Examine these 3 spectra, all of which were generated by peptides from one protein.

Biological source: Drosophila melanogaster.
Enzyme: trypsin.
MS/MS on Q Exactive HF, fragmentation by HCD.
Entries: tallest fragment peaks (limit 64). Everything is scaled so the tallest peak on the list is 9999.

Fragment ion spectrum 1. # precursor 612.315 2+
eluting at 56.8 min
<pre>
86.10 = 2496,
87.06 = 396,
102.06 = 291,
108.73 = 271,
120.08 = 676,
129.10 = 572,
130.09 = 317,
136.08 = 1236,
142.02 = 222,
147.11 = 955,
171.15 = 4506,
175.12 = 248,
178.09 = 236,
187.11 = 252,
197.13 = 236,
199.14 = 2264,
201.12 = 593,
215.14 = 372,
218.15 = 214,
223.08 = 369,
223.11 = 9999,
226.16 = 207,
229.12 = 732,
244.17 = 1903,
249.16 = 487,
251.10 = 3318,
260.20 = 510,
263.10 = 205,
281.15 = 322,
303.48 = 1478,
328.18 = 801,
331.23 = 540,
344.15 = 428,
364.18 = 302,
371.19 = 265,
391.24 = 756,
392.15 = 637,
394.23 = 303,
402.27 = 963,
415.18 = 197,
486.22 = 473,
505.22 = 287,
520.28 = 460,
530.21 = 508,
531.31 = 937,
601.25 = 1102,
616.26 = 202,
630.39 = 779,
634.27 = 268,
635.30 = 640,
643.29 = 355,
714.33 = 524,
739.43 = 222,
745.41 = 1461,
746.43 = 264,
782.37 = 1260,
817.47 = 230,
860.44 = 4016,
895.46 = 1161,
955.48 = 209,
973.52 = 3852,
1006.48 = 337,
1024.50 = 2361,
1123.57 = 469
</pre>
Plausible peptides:
  SYLDDVEAAIK (0.99)
Matched peaks:
y1	147.11
y2	260.20
y3	331.23
y4	402.27
y5	531.31
y6	630.39
y7	745.41
y8	860.44
y9	973.52
b2	251.10
b3	364.18
y1-H2O	129.10
y1-NH3	130.09
a2	223.11
int LD-CO	201.12
int LD	229.12
int LDD	344.15
int VEAA	371.19
int DVEA	415.18
L/I immonium	86.10
E immonium	102.06
Y immonium	136.08
Probable second peptide in the scan: VVELFDEFPK (2+, m/z 611.82): b2 199.14, y2 244.17, b3 328.18, y3 391.24, y6 782.37, y7 895.46, y8 1024.50, y9 1123.57

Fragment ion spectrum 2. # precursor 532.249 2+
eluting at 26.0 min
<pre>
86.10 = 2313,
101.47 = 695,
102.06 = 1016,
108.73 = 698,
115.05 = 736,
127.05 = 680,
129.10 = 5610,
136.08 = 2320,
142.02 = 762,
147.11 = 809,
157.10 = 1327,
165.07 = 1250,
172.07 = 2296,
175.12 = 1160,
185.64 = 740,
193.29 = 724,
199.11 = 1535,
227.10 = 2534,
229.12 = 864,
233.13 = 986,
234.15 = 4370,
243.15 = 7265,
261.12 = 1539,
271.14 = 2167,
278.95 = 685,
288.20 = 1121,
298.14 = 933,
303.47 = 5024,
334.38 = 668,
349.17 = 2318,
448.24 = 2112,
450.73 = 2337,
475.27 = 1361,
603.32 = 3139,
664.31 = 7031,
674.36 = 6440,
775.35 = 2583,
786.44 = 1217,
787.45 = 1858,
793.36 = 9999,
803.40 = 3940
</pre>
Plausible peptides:
  GGGVESEVDSK (0.99)
Matched peaks:
y1	147.11
y2	234.15
y3	349.17
y4	448.24
y6	664.31
y7	793.36
b2	115.05
b3	172.07
b4	271.14
y1-H2O	129.10
y7-H2O	775.35
a4	243.15
E immonium	102.06
Probable second peptide in the scan: YPEAGAGTAAR (2+, m/z 532.26): y1 175.12, b2 261.12, y5 475.27, y7 603.32, y8 674.36, y9 803.40

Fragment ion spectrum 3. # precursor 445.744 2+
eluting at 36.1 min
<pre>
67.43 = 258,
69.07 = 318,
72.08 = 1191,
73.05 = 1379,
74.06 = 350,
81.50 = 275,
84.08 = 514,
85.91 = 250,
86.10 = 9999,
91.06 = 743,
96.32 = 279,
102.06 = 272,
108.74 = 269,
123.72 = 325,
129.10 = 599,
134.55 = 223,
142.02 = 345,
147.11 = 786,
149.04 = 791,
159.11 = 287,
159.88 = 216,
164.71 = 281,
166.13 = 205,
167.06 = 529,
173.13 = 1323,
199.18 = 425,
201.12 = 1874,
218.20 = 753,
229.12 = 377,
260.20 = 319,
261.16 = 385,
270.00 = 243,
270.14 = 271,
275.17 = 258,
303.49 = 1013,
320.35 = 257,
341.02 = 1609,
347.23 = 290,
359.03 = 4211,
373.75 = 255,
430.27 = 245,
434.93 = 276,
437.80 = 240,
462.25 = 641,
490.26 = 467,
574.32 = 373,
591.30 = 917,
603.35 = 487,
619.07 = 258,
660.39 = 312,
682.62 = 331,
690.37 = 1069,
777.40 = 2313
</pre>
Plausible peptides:
  ISVEDSLK (0.99)
Matched peaks:
y1	147.11
y2	260.20
y3	347.23
y5	591.30
y6	690.37
y7	777.40
b2	201.12
y1-H2O	129.10
a2	173.13
int VE	229.12
V immonium	72.08
K-NH3 immonium	84.08
L/I immonium	86.10
E immonium	102.06

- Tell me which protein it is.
  pyridoxal 5'-phosphate synthase (sgll, Q9VHZ5).

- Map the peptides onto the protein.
  ISVEDSLK (134-141), SYLDDVEAAIK (167-177), GGGVESEVDSK (220-230).

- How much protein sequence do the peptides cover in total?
  30/246 residues (12%).